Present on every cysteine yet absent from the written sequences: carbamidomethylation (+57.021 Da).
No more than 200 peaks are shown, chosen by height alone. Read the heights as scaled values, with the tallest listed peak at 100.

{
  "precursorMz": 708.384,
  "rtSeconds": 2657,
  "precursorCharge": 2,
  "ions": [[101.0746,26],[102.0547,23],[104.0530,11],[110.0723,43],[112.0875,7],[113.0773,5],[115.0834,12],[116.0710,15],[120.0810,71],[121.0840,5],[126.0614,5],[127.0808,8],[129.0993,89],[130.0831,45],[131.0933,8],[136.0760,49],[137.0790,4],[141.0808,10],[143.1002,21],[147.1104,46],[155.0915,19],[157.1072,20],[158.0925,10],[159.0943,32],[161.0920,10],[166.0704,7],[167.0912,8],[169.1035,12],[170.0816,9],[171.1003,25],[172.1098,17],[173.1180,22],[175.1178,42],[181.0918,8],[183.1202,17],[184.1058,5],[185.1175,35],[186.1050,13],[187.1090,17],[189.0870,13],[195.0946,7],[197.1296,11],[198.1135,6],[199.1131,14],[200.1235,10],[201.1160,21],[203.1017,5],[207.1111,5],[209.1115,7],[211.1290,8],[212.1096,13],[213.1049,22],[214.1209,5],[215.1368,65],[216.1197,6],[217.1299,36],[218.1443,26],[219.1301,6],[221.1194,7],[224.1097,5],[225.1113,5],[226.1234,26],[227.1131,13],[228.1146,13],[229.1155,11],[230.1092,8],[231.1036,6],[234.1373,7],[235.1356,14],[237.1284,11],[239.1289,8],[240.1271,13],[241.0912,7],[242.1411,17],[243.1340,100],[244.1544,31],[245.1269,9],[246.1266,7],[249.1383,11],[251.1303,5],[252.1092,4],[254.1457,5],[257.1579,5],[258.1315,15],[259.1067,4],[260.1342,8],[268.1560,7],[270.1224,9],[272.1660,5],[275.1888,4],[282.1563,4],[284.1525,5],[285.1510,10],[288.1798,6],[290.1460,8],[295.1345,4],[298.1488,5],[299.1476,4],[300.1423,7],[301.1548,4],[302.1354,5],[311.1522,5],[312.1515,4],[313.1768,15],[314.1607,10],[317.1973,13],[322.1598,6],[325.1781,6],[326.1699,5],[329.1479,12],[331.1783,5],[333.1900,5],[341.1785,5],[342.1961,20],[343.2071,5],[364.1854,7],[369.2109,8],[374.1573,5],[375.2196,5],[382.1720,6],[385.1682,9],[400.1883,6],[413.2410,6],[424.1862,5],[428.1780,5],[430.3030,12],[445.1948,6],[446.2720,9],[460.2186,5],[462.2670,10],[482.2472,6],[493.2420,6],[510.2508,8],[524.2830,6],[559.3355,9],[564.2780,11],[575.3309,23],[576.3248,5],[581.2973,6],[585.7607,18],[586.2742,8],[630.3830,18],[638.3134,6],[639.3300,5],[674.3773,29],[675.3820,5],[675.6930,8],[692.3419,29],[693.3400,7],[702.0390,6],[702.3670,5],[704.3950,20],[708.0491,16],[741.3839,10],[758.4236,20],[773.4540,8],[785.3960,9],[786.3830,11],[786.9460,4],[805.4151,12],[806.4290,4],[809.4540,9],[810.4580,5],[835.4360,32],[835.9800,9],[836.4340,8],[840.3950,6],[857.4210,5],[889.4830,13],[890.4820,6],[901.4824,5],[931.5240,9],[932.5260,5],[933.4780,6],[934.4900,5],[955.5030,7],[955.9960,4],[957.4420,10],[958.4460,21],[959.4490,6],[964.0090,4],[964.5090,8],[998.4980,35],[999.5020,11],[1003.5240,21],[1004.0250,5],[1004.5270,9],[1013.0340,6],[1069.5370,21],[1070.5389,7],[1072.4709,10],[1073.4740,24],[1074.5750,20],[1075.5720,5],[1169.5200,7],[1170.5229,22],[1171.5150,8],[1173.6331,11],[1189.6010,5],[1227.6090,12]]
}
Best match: LEVANMQAELVAK, probability 99%
PTMs: none
Monoisotopic mass: 1414.7490 Da
Organism: Homo sapiens
Order taken from the database: L1-E2, V3-A4, M6-Q7, L10-A12
Interpreted peaks: 147.1104 y1; 430.3030 y4; 630.3830 y6; 889.4830 y8; 1003.5240 y9; 1173.6331 y11; 243.1340 b2; 413.2410 b4; 786.3830 b7; 857.4210 b8; 510.2508 b5-NH3; 840.3950 b8-NH3; 215.1368 a2; 102.0547 imm E; 104.0530 imm M; 890.4820 y8 isotope; 1004.5270 y9 isotope

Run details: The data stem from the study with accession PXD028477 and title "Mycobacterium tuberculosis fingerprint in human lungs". The study covers Homo sapiens and Mycobacterium tuberculosis H37Rv. Sample conditions: material: exhaled breath condensate; extract: total protein, trypsin digest. Digestion protease: trypsin. Instrument | Q Exactive HF-X.